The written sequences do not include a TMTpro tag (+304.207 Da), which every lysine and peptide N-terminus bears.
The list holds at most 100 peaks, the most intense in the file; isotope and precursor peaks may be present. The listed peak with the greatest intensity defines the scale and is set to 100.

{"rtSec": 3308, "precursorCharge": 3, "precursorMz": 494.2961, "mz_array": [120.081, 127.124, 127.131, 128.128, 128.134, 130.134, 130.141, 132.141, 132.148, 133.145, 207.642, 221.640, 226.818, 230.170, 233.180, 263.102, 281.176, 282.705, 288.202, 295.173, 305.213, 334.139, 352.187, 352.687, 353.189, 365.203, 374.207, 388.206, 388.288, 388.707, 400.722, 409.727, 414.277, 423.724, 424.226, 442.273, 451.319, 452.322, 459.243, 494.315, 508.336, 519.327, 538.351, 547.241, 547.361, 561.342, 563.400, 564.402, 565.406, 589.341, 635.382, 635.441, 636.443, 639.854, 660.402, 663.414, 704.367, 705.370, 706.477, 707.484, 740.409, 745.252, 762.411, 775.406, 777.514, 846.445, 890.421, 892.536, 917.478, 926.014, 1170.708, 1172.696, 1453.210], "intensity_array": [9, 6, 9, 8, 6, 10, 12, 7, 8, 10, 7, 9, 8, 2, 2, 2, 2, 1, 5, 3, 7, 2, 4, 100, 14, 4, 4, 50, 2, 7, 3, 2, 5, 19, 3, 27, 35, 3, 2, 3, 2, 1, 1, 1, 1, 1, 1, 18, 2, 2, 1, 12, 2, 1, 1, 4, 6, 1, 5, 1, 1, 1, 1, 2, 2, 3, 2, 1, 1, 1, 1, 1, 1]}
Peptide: HFN[Deamidated]AAALK
Confidence: firm
Formula: C56[13C]14H111N13[15N]4O17
Theoretical neutral mass: 1479.8695 Da
Precursor error: -2.0 ppm
Explained intensity: 86%
Protein: Dys protein (dys, Q6MKN9)
Residues: 14-21
Stretches of unproven order: none
Assigned peaks: immonium F = 120.081, reporter = 127.124, reporter = 127.131, reporter = 128.128, reporter = 128.134, reporter = 130.134, reporter = 130.141, reporter = 132.141, reporter = 132.148, reporter = 133.145, b1^2 = 221.640, int. FN[Deamidated] = 263.102, y2^2 = 282.705, b2^2 = 295.173, intact tag = 305.213, int. FN[Deamidated]A = 334.139, b3^2 = 352.687, b3^2 13C = 353.189, b4^2 = 388.206, b4^2 13C = 388.707, a1 = 414.277, b5^2 = 423.724, b5^2 13C = 424.226, b1 = 442.273, y1 = 451.319, y1 13C = 452.322, b6^2 = 459.243, a2 = 561.342, y2 = 564.402, y2 13C = 565.406, b2 = 589.341, y3 = 635.441, y3 13C = 636.443, b3 = 704.367, b3 13C = 705.370, y4 = 706.477, y4 13C = 707.484, b4 = 775.406, y5 = 777.514, b5 = 846.445, y6 = 892.536, b6 = 917.478

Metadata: The protease used was trypsin. The mass spectrometer used for acquisition was Orbitrap Fusion Lumos.